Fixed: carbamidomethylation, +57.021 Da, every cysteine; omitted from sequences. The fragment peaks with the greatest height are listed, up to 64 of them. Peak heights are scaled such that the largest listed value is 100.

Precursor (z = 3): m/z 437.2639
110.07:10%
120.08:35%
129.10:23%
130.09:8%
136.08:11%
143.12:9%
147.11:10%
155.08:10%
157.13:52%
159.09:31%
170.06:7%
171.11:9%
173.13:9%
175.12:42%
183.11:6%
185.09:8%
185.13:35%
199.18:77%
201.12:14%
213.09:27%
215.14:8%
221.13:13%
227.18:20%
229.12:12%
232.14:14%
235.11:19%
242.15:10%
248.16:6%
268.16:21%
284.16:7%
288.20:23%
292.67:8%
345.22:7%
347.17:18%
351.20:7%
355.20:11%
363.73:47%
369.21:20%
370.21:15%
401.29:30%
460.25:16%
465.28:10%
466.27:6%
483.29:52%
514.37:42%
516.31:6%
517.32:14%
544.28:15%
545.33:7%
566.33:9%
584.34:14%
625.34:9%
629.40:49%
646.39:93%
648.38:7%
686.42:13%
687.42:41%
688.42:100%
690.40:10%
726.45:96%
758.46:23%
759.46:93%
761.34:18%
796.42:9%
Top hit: KSPGITPDILLR [99%]
Calculated mass: 1308.7765 Da
Share of listed intensity explained: 35%
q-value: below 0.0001
Neutral mass: 1308.770 Da
Matched peaks: {"175.12": "y1", "242.15": "b5++", "268.16": "internal PGI", "284.16": "b6-NH3++", "288.20": "y2", "292.67": "b6++", "355.20": "internal SPGI", "363.73": "y6++", "369.21": "internal PGIT", "370.21": "b4", "401.29": "y3", "465.28": "b5-H2O", "466.27": "b5-NH3", "483.29": "b5", "514.37": "y4", "566.33": "b6-H2O", "584.34": "b6", "629.40": "y5", "726.45": "y6", "796.42": "b8"}

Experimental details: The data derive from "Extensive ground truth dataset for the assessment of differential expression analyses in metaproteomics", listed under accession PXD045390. Protease used: trypsin. Precursors were fragmented using HCD; instrument: Orbitrap Exploris 480.